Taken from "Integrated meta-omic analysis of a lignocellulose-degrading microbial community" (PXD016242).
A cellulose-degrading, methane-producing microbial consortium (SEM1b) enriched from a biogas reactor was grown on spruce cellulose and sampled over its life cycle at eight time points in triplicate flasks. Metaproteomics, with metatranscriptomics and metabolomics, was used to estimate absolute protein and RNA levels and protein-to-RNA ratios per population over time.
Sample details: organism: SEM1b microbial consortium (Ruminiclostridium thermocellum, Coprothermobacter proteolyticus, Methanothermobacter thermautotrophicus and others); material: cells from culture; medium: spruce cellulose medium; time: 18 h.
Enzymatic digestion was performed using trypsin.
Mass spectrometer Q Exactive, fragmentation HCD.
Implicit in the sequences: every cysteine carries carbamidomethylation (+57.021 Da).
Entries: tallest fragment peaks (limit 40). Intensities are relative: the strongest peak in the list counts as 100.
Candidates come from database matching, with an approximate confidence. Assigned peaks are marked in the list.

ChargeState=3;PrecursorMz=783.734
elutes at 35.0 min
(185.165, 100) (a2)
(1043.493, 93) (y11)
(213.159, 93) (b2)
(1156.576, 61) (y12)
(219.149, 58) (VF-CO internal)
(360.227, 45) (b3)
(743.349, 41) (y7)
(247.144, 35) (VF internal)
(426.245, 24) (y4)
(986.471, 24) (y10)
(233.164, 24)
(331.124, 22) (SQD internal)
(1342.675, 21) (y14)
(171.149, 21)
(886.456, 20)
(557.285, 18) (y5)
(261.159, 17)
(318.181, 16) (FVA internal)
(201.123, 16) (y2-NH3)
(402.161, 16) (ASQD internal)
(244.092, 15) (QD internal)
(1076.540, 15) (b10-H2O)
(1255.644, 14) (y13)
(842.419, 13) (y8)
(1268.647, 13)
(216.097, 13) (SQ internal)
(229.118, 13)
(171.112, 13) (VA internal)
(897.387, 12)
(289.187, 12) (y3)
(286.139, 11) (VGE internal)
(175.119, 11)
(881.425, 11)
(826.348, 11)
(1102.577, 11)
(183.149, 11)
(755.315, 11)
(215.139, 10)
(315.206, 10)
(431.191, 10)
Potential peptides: {"LVFVASQDFSVLGGSVGEMHAAK": 0.99}
Bond coverage: 12 of 22; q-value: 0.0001; Source protein: Methylmalonyl-CoA carboxyltransferase 12S subunit (Transcarboxylase 12S subunit) (COPRO5265_0910, B5Y8Z4); Residues: 87-109; Protein's organism: Coprothermobacter proteolyticus; Measured neutral mass: 2348.180 Da; Residues whose order the peaks leave open: L1-V2, V4-F9, G14-S15, G17-E18, A21-K23